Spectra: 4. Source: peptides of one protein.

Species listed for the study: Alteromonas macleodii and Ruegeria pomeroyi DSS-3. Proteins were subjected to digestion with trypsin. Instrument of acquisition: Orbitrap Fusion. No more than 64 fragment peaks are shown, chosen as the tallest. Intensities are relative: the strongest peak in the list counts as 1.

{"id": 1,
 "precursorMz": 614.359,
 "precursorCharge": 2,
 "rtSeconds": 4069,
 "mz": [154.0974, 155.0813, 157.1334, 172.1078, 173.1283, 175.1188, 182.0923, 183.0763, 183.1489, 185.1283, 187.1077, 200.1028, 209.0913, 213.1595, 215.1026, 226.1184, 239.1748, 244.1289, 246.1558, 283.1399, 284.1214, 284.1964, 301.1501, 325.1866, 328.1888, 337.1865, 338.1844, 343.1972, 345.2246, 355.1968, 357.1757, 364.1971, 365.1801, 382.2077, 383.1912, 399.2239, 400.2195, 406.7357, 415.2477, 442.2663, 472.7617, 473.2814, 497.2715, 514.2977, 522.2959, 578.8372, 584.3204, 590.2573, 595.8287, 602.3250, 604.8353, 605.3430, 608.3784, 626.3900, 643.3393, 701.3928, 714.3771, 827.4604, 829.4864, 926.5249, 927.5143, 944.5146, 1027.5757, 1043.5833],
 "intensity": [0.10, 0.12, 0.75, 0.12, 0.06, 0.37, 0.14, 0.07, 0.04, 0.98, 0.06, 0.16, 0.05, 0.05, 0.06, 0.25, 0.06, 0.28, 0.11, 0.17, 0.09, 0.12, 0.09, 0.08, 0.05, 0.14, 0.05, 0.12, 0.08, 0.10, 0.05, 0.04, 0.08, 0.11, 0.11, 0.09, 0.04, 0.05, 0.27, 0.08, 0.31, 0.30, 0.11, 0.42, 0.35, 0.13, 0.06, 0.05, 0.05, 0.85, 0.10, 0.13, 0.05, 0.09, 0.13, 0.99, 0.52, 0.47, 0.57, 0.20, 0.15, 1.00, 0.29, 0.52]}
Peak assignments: 944.51 [y8], 701.39 [y6], 185.13 [b2], 602.33 [y5], 157.13 [a2], 829.49 [y7], 1043.58 [y9], 175.12 [y1], 522.30 [y9++], 472.76 [y8++], 473.28 [y4], 244.13 [internal DK], 415.25 [y7++], 578.84 [y10++], 284.20 [b3], 343.20 [internal VDK], 246.16 [y2], 626.39 [b6], 399.22 [b4], 442.27 [internal VDKV], 345.22 [y3], 215.10 [internal VD], 584.32 [y5-H2O], 187.11 [internal VD-CO], 357.18 [internal VEQ], 328.19 [internal LVD], 213.16 [internal LV], 608.38 [b6-H2O], 406.74 [y7-NH3++]
Putative peptide: ALVDKVEQVAR (prob. 99%)
Another precursor seems to contribute: QATVIAEPLER, charge 2, m/z 613.84; its peaks: 200.10 [b2], 301.15 [b3], 400.22 [b4], 514.30 [y4], 643.34 [y5], 714.38 [y6], 827.46 [y7], 926.52 [y8], 1027.58 [y9]

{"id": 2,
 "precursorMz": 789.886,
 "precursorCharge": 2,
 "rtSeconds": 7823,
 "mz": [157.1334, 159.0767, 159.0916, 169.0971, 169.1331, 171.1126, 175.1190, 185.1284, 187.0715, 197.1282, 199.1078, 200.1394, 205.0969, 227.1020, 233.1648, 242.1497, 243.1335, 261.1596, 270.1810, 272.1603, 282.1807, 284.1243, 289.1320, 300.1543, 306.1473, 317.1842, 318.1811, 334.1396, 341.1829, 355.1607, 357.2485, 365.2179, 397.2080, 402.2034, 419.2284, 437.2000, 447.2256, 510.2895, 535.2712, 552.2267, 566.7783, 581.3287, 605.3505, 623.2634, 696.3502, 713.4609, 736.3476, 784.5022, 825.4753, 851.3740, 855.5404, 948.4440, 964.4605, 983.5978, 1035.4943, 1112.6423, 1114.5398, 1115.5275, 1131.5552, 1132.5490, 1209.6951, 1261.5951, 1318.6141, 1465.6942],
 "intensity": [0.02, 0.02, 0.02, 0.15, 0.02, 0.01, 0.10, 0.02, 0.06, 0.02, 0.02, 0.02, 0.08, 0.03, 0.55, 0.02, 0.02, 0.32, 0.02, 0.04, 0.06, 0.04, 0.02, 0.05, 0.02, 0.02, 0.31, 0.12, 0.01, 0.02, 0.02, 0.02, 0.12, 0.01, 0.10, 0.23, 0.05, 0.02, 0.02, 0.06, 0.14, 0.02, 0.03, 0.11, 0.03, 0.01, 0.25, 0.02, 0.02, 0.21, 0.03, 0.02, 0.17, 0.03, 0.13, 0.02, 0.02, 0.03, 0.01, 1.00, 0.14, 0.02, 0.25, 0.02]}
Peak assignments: 1132.55 [y10], 233.16 [a2], 261.16 [b2], 318.18 [b3], 736.35 [y6], 1318.61 [y12], 437.20 [y3], 851.37 [y7], 964.46 [y8], 169.10 [internal PA], 566.78 [y10++], 1035.49 [y9], 397.21 [internal PALD], 334.14 [internal FGE], 623.26 [y5], 175.12 [y1], 419.23 [a4], 205.10 [internal FG], 187.07 [internal GE], 282.18 [internal PAL], 552.23 [y4], 300.15 [internal ALD], 447.23 [b4], 284.12 [internal GEP], 227.10 [internal EP], 1115.53 [y10-NH3], 157.13 [internal AL-CO], 199.11 [internal EP-CO], 1261.60 [y11], 581.33 [internal PALDLA], 185.13 [internal AL], 1465.69 [y13], 355.16 [internal GEPA], 289.13 [y2-NH3], 159.08 [internal GE-CO], 1114.54 [y10-H2O], 510.29 [internal PALDL]
Putative peptide: LFGEPALDLADMMR (prob. 99%)
Another precursor seems to contribute: VGLTPEGAAALIAAGLR, charge 2, m/z 790.46; its peaks: 270.18 [b3], 784.50 [y8], 855.54 [y9], 983.60 [y11], 1112.64 [y12], 1209.70 [y13]

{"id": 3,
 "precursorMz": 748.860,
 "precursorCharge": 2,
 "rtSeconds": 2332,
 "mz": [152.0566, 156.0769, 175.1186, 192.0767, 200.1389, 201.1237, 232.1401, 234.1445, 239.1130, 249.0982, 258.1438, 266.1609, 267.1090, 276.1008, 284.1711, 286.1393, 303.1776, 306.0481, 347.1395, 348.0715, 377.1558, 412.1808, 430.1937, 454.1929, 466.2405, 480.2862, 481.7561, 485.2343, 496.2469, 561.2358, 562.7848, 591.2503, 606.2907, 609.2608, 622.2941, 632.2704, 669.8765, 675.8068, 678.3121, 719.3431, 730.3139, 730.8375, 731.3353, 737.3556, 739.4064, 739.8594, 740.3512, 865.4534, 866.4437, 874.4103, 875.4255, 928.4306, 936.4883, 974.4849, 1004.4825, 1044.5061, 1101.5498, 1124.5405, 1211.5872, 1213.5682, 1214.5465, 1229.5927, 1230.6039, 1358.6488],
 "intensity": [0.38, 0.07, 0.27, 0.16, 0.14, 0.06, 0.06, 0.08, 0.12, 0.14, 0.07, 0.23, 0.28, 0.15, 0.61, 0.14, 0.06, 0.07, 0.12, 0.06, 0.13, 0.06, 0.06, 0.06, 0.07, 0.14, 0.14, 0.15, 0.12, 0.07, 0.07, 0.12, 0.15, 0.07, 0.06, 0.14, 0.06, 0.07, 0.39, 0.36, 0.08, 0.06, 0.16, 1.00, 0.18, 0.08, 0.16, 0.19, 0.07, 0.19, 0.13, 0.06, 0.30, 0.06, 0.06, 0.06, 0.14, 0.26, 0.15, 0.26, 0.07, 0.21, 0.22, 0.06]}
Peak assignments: 737.36 [y7], 284.17 [y2], 719.34 [y7-H2O], 936.49 [y9], 1124.54 [y11], 1213.57 [b13], 266.16 [y2-H2O], 865.45 [y8], 740.35 [precursor-NH3++], 276.10 [internal SGM], 606.29 [y12++], 1211.59 [y12], 200.14 [internal AK], 286.14 [b3], 632.27 [b7], 591.25 [internal PGSPDH], 347.14 [internal SGMA], 496.25 [y4], 739.86 [precursor-H2O++], 675.81 [b14++], 561.24 [b6], 562.78 [y11++], 258.14 [a3], 622.29 [y6-H2O], 430.19 [b5], 201.12 [internal LS], 454.19 [internal PGSPD], 412.18 [b5-H2O]
Putative peptide: GDLSGMAKPGSPDHK (prob. 99%)

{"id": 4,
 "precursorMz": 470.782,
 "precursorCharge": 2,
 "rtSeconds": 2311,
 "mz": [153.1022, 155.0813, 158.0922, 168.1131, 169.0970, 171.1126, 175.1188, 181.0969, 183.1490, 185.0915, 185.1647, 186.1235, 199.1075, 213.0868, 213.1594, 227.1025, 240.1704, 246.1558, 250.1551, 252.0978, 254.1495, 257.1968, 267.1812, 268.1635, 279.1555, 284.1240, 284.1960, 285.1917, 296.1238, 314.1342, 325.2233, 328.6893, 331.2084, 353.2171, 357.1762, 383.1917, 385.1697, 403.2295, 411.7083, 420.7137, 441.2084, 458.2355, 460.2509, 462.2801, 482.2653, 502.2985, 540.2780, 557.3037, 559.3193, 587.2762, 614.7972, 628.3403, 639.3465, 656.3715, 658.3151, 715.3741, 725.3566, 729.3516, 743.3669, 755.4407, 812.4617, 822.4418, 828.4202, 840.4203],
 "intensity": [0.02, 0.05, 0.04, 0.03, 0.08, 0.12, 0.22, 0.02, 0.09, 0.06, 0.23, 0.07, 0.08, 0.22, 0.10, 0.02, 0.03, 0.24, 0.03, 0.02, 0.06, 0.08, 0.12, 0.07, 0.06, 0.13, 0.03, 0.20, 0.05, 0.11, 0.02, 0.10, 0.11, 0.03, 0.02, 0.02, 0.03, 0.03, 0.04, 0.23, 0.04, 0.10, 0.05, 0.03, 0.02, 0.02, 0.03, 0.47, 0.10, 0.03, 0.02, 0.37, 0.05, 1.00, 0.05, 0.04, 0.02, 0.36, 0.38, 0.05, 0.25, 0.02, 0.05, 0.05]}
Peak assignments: 656.37 [y6], 812.46 [y8], 175.12 [y1], 285.19 [b3], 267.18 [b3-H2O], 328.69 [y6++], 559.32 [y5], 257.20 [a3], 169.10 [b2-NH3], 186.12 [b2], 268.16 [b3-NH3], 254.15 [internal GVP], 755.44 [y7], 639.35 [y6-NH3], 158.09 [y1-NH3], 353.22 [internal VPGV], 168.11 [b2-H2O], 403.23 [y3], 502.30 [y4]
Putative peptide: KGVPGVVER (prob. 99%)
Another precursor seems to contribute: TPDAPEGVR, charge 2, m/z 471.24; its peaks: 199.11 [b2], 314.13 [b3], 331.21 [y3], 385.17 [b4], 460.25 [y4], 557.30 [y5], 628.34 [y6], 743.37 [y7], 840.42 [y8]

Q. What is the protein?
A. AAA+ ATPase domain-containing protein (SPO1934, Q5LS36, Ruegeria pomeroyi).

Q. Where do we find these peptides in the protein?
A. GDLSGMAKPGSPDHK (64-78), LFGEPALDLADMMR (205-218), ALVDKVEQVAR (285-295), KGVPGVVER (376-384).

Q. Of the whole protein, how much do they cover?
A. Coverage = 49/517 residues = 9%.